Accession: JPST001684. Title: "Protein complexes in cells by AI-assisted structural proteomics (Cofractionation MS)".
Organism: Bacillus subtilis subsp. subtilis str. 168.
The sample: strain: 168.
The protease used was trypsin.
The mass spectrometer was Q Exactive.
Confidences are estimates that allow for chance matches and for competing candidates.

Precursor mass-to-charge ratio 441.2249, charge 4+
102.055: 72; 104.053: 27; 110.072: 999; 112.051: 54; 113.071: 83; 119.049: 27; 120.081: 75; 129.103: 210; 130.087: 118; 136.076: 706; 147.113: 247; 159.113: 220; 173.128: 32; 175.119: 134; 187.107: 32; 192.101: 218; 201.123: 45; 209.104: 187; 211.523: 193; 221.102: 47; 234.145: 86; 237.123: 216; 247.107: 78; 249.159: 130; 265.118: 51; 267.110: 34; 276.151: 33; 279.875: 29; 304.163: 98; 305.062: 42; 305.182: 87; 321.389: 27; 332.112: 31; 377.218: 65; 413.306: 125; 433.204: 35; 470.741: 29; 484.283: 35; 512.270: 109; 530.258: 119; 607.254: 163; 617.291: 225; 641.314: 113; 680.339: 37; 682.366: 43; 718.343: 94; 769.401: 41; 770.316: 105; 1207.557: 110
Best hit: FRAHEHSVENLHASK
ID confidence: 0.99
Next best: none in contention
Mods: none
Chemical formula: C76H116N26O23
Theoretical neutral mass: 1760.8707 Da
Precursor mass error: -0.1 ppm
Matched intensity: 41%
Bond coverage: 7 of 14
Observed mass: 1760.870 Da
Order not shown by the fragments: F1-H4, H6-S7, V8-N10, L11-H12
Fragment annotation: 102.06: E immonium, 110.07: H immonium, 120.08: F immonium, 129.10: y1-H2O, 130.09: y1-NH3, 147.11: y1, 234.15: y2, 305.18: y3, 433.20: b7^2+, 512.27: b4, 617.29: y11-NH3^2+, 641.31: b5, 1207.56: b10